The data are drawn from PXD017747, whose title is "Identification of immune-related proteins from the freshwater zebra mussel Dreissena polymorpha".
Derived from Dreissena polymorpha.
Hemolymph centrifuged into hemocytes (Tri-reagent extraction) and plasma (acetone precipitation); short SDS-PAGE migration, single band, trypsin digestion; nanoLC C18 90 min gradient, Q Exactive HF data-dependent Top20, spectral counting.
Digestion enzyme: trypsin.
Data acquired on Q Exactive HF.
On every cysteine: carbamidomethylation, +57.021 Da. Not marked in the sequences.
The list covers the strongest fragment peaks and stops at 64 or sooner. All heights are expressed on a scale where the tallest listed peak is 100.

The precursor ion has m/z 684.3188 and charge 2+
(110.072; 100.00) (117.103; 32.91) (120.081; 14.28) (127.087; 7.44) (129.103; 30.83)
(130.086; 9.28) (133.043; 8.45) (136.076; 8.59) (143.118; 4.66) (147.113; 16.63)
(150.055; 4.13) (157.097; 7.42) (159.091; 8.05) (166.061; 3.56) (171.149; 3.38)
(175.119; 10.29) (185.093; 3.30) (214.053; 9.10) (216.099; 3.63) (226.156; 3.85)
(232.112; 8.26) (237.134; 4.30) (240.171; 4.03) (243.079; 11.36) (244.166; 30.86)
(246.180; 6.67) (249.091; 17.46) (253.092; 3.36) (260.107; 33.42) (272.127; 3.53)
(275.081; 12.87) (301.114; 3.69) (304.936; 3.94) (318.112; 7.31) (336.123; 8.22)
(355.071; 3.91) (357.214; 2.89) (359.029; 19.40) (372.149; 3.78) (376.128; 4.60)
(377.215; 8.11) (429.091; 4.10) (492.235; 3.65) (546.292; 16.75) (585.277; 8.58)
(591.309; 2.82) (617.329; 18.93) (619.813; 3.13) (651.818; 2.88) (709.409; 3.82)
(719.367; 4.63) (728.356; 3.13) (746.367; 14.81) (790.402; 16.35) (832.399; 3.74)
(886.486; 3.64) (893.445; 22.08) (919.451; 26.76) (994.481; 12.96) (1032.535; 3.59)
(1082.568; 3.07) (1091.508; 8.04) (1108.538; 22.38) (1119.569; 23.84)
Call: VCNTFEAGNEVK
Match confidence: firm
Modifications: only the fixed ones
Molecular formula: C57H90N16O21S
Matched intensity: 36%
Backbone bonds with an ion: 8 of 11
Protein match: Fibrinogen C-terminal domain-containing protein (DPMN_165562, A0A9D4EXU6)
Residues: 188-199
Species: Dreissena polymorpha
Measured neutral mass: 1366.623 Da
Order not shown by the fragments: V1-C2, G8-E10
Assignments: imm(F) = 120.081, y1-18 = 129.103, y1-17 = 130.086, imm(C(cam)) = 133.043, y1 = 147.113, a2 = 232.112, y2 = 246.180, b2 = 260.107, internal-GNE = 301.114, y3-18 = 357.214, internal-EAGN = 372.149, internal-CNT = 376.128, y5 = 546.292, y6 = 617.329, y7-18 = 728.356, y7 = 746.367, y8 = 893.445, y9 = 994.481, y10-17 = 1091.508, y10 = 1108.538